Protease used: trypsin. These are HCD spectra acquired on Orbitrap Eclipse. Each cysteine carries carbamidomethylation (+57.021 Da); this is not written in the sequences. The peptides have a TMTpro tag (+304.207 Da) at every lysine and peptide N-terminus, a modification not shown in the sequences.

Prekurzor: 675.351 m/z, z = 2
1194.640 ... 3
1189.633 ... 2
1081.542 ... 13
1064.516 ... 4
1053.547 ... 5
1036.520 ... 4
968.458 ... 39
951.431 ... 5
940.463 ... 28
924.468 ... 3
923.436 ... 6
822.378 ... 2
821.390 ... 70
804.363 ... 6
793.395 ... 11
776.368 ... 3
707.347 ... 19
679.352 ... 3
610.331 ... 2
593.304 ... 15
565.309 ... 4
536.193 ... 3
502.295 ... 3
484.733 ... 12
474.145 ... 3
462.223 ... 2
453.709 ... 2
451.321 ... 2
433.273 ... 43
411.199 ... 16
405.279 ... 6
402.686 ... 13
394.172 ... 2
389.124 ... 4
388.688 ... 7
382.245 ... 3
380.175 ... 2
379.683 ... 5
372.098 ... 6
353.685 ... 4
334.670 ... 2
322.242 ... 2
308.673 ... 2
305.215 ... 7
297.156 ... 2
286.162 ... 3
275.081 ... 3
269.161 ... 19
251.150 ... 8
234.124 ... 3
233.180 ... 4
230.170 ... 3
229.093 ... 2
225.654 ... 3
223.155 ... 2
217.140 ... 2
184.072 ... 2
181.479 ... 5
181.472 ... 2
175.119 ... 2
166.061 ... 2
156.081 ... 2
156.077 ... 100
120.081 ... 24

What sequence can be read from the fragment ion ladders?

The 2+ precursor ion, m/z 675.351, has neutral mass 1348.687 Da.

y ladder from the C-terminus, baseline water + proton = 19.018:
y1 156.077: +137.059 = H
y2 269.161: +113.084 = L/I
y3 382.245: +113.084 = L/I
MH+ - last y ion: 967.45 = an unresolved gap

With a proton (1.007) as the starting point, the b ladder from the N-terminus reads:
b1 433.273: +432.266 = Q with the terminal +304.21
b2 593.304: +160.031 = C(+57.02)
b3 707.347: +114.043 = N
b4 821.390: +114.043 = N
b5 968.458: +147.068 = F
b6 1081.542: +113.084 = L/I
Remaining mass between the last b ion and MH+ - H2O: 250.14 = a gap that may be H + L/I (this step gives no order)

The matched sequence, QCNNFLLH, has a theoretical mass of 1348.688 Da. The masses do not tell L from I, so that choice is not read from the ladders.

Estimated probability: 99%
Explained peaks: 120.08 -> imm(F) | 156.08 -> y1 | 229.09 -> NN internal | 251.15 -> y2-H2O | 269.16 -> y2 | 275.08 -> CN internal | 305.22 -> cleaved tag | 382.25 -> y3 | 389.12 -> CNN internal | 405.28 -> a1 | 433.27 -> b1 | 536.19 -> CNNF internal | 565.31 -> a2 | 593.30 -> b2 | 679.35 -> a3 | 707.35 -> b3 | 793.40 -> a4 | 804.36 -> b4-NH3 | 821.39 -> b4 | 940.46 -> a5 | 951.43 -> b5-NH3 | 968.46 -> b5 | 1053.55 -> a6 | 1064.52 -> b6-NH3 | 1081.54 -> b6